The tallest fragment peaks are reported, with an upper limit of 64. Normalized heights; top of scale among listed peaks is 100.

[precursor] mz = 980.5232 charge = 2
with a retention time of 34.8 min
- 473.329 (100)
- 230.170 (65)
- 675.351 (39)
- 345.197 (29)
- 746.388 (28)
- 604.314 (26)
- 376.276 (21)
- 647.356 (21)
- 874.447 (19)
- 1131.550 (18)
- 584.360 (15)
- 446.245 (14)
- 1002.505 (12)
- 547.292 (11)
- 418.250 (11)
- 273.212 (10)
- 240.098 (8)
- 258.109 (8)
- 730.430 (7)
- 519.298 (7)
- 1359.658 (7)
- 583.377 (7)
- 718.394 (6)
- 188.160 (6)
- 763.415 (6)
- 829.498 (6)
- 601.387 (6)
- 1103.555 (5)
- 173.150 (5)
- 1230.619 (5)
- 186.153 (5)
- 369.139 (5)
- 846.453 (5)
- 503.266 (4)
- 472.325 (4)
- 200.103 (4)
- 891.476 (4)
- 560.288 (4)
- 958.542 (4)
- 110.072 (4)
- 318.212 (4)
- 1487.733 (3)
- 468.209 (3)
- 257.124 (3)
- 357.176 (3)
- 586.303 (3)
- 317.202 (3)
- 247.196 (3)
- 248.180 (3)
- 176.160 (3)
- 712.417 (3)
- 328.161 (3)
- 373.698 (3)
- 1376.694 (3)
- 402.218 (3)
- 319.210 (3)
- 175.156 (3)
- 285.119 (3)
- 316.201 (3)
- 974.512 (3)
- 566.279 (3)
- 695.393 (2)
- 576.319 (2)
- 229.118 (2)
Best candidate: [+229.1629]-DTTGAAQQEVEQPK[+229.1629] [99%]
Molecular formula: C77[13C]8H140N20[15N]2O30
Precursor error: +0.2 ppm
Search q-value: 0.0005
Neutral mass: 1959.032 Da
Residues whose order the peaks leave open: none
Fragment annotation: 376.28 = y1, 473.33 = y2, 601.39 = y3, 730.43 = y4, 829.50 = y5, 958.54 = y6, 345.20 = b1, 446.25 = b2, 547.29 = b3, 604.31 = b4, 675.35 = b5, 746.39 = b6, 874.45 = b7, 1002.51 = b8, 1131.55 = b9, 1230.62 = b10, 1359.66 = b11, 583.38 = y3-18, 584.36 = y3-17, 712.42 = y4-18, 586.30 = b4-18, 317.20 = a1, 418.25 = a2, 519.30 = a3, 576.32 = a4, 647.36 = a5, 718.39 = a6, 846.45 = a7, 974.51 = a8, 1103.56 = a9, 200.10 = int(AQ), 229.12 = int(EV), 240.10 = int(QE-18), 257.12 = int(QQ), 258.11 = int(QE), 328.16 = int(AQQ), 357.18 = int(QEV), 230.17 = whole tag

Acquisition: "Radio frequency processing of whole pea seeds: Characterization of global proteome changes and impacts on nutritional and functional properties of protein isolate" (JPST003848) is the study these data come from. The analysed material came from Lathyrus oleraceus subsp. oleraceus. Sample conditions: material: seed protein isolate. The peptides come from proteins digested with trypsin. Recorded with HCD fragmentation (instrument: Q Exactive).